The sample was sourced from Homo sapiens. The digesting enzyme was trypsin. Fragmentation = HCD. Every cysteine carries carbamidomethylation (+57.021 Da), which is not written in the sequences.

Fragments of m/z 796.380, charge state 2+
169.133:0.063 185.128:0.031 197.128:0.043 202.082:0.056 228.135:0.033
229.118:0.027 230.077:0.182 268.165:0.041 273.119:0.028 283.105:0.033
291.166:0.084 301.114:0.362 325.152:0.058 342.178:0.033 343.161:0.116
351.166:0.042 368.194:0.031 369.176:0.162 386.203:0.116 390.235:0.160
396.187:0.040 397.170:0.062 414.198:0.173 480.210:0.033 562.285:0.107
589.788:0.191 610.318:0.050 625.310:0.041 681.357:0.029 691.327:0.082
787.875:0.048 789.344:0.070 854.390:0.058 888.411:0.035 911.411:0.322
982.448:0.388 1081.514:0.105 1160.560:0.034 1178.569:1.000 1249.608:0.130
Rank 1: LN(deam)NAPVAGYEGDVGSK (prob. 90%); LNN(deam)APVAGYEGDVGSK (prob. 10%)
These differ only in where the modification sits.
Mods: deamidation on N2
Elemental formula: C68H106N18O26
Monoisotopic mass: 1590.7526 Da
Intensity explained: 89%
Cleavages seen: 11 of 15
Protein: CMP-N-acetylneuraminate-beta-galactosamide-alpha-2,3-sialyltransferase 4 (ST3GAL4, Q11206)
Residues: 147-162
Protein's organism: Homo sapiens
Neutral mass: 1590.745 Da
Peak identities for the leading candidate: {"1178.569": "y12", "982.448": "y10", "301.114": "internal N(deam)NA", "911.411": "y9", "589.788": "y12²⁺", "230.077": "internal N(deam)N", "414.198": "b4", "390.235": "y4", "1249.608": "y13", "343.161": "b3", "386.203": "a4", "562.285": "y6", "1081.514": "y11", "291.166": "y3", "691.327": "y7", "169.133": "internal PV-CO", "397.170": "b4-NH3", "854.390": "y8", "325.152": "b3-H2O", "202.082": "internal N(deam)N-CO", "610.318": "b6", "787.875": "prec-NH3²⁺", "197.128": "internal PV", "625.310": "y13²⁺", "268.165": "internal APV", "396.187": "b4-H2O", "1160.560": "y12-H2O", "228.135": "internal VAG", "681.357": "b7", "229.118": "b2"}